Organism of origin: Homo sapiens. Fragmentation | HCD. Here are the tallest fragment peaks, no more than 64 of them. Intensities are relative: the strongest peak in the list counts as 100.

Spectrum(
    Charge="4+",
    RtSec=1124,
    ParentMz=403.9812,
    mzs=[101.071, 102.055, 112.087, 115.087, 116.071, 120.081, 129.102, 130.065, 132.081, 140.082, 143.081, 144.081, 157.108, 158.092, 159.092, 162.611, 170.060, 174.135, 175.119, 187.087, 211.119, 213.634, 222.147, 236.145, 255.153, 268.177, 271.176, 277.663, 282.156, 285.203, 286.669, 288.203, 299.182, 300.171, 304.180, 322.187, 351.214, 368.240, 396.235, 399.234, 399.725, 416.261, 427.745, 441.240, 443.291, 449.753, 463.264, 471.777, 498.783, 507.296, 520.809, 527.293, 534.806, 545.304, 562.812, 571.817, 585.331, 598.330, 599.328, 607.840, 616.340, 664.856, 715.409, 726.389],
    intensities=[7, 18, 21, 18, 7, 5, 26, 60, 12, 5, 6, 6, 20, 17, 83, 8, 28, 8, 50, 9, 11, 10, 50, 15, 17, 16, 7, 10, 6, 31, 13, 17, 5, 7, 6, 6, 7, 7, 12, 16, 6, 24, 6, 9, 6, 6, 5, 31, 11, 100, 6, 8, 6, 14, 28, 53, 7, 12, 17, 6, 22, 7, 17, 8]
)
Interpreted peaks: {"y1 +R": 175.119, "y2 +L": 288.203, "y3 +Q": 416.261, "y4 +E": 545.304, "y5 +A": 616.340, "y6 +V": 715.409, "y8^2+ +AR": 471.777, "y9^2+ +A": 507.296, "y10^2+ +E": 571.817, "y11^2+ +W": 664.856, "b7^3+": 300.171, "b9^2+ +VA": 534.806, "b10^2+ +E": 599.328, "y1-H2O": 157.108, "y1-NH3": 158.092, "y2-NH3": 271.176, "y3-NH3": 399.234, "y4-H2O": 527.293, "y5-H2O": 598.330, "y7-NH3^2+": 427.745, "y8-NH3^2+": 463.264, "y9-NH3^2+": 498.783, "y10-H2O^2+": 562.812, "a1": 129.102, "parent-NH3^4+": 399.725, "int AA-CO": 115.087, "int AA": 143.081, "int AAR": 299.182, "immonium Q": 101.071, "immonium E": 102.055, "immonium R-NH3": 112.087, "immonium W": 159.092}
Ranking:
#1 [Carbamyl]-LKWEAARVAEQLR, probability 90%
Elemental formula: C71H117N23O20
Monoisotopic mass: 1611.8845 Da
Mass error: +6.9 ppm
Share of listed intensity explained: 62%
Backbone bonds with an ion: 10 of 12
Precursor neutral mass: 1611.896 Da
Stretches of unproven order: L1-K2, A6-R7